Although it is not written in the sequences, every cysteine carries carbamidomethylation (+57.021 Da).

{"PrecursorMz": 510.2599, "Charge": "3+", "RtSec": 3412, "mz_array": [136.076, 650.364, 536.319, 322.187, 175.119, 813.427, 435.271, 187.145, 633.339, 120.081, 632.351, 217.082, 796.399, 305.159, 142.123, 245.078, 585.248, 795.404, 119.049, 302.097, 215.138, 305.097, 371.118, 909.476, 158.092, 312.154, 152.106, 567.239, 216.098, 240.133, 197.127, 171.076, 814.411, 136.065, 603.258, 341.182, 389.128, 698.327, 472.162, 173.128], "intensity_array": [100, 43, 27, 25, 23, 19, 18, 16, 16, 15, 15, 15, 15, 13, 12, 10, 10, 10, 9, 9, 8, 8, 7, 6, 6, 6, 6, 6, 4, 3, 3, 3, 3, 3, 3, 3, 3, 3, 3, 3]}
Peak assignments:
  136.076 imm(Y)
  650.364 y5
  536.319 y4
  322.187 y2
  175.119 y1
  813.427 y6
  435.271 y3
  187.145 a2
  633.339 y5-NH3
  120.081 imm(F)
  632.351 y5-H2O
  217.082 internal-TD
  796.399 y6-NH3
  305.159 y2-NH3
  245.078 internal-DE
  585.248 b6-H2O
  795.404 y6-H2O
  302.097 internal-DEG
  215.138 b2
  909.476 y7-NH3
  158.092 y1-NH3
  312.154 b3-H2O
  216.098 internal-NT
  197.127 b2-H2O
  603.258 b6
  389.128 internal-DEGS
  698.327 b7-H2O
Possible identities: {"LTDEGSLYNTIFR": 0.99}
PTMs: none | Monoisotopic mass: 1527.7569 Da | Intensity explained: 87% | Bond coverage: 8 of 12 | Protein match: Eukaryotic translation initiation factor 3 subunit C (NIP1, A0A8S8ZJD4) | Taxon: Sordaria macrospora | Precursor neutral mass: 1527.758 Da | Residues whose order the peaks leave open: L1-T2, D3-S6

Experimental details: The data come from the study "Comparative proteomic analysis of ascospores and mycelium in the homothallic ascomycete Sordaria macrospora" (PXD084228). The sample was prepared from Sordaria macrospora. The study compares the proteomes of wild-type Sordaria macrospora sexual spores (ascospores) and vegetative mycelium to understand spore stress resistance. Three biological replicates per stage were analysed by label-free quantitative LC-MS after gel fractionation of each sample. Conditions of this sample: genotype: wild type; medium: SWG medium. Digestion enzyme: trypsin. Which instrument and fragmentation? Q Exactive HF and HCD.